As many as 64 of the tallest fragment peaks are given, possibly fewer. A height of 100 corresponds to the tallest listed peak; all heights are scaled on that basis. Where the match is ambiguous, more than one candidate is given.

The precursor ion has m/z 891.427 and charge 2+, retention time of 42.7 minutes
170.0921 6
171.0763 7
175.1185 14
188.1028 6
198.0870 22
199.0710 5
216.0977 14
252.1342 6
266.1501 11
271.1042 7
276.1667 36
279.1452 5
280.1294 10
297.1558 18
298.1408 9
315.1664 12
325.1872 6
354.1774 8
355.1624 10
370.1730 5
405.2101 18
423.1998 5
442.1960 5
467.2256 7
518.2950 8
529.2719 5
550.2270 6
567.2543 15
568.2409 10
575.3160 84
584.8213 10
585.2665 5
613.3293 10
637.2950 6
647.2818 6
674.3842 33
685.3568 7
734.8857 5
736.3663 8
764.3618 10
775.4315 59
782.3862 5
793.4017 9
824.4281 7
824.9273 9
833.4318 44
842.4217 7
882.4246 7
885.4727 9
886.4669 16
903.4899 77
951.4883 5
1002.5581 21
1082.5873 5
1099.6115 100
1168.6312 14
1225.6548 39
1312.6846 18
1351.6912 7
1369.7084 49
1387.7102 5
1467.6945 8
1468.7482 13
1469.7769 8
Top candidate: QSVGSGS[Phospho]PVQTVGLETR (very strong, 99%)
Observed mass: 1780.839 Da
Order not shown by the fragments: Q1-S2, G4-S7
Fragment matches:
170.0921 6 unknown
171.0763 7 unknown
175.1185 14 y1
188.1028 6 a2
198.0870 22 b2-H2O
199.0710 5 b2-NH3
216.0977 14 b2
252.1342 6 unknown
266.1501 11 unknown
271.1042 7 unknown
276.1667 36 y2
279.1452 5 unknown
280.1294 10 unknown
297.1558 18 b3-H2O
298.1408 9 b3-NH3
315.1664 12 b3
325.1872 6 internal-PVQ
354.1774 8 b4-H2O
355.1624 10 b4-NH3
370.1730 5 unknown
405.2101 18 y3
423.1998 5 unknown
442.1960 5 b5-NH3
467.2256 7 unknown
518.2950 8 y4
529.2719 5 unknown
550.2270 6 unknown
567.2543 15 unknown
568.2409 10 unknown
575.3160 84 y5
584.8213 10 y11-H3PO4++
585.2665 5 b7-H3PO4
613.3293 10 y12-H3PO4++
637.2950 6 unknown
647.2818 6 unknown
674.3842 33 y6
685.3568 7 y14-H3PO4++
734.8857 5 y15-H3PO4++
736.3663 8 unknown
764.3618 10 unknown
775.4315 59 y7
782.3862 5 unknown
793.4017 9 unknown
824.4281 7 unknown
824.9273 9 unknown
833.4318 44 unknown
842.4217 7 unknown
882.4246 7 p-H2O++
885.4727 9 y8-H2O
886.4669 16 y8-NH3
903.4899 77 y8
951.4883 5 unknown
1002.5581 21 y9
1082.5873 5 y10-NH3
1099.6115 100 y10
1168.6312 14 y11-H3PO4
1225.6548 39 y12-H3PO4
1312.6846 18 y13-H3PO4
1351.6912 7 unknown
1369.7084 49 y14-H3PO4
1387.7102 5 unknown
1467.6945 8 y14
1468.7482 13 unknown
1469.7769 8 unknown

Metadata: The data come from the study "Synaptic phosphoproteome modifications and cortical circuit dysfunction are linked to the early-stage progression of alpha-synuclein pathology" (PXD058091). This sample is of Mus musculus origin. The sample: strain: C57; material: sensorimotor cortex homogenate; treatment: monomeric alpha-synuclein (control); time: 3 months post-injection; extract: phosphopeptide enrichment (PolyMAC). Protease for the digest: trypsin. The fragmentation method was HCD, and the measurements were made on Orbitrap Fusion Lumos.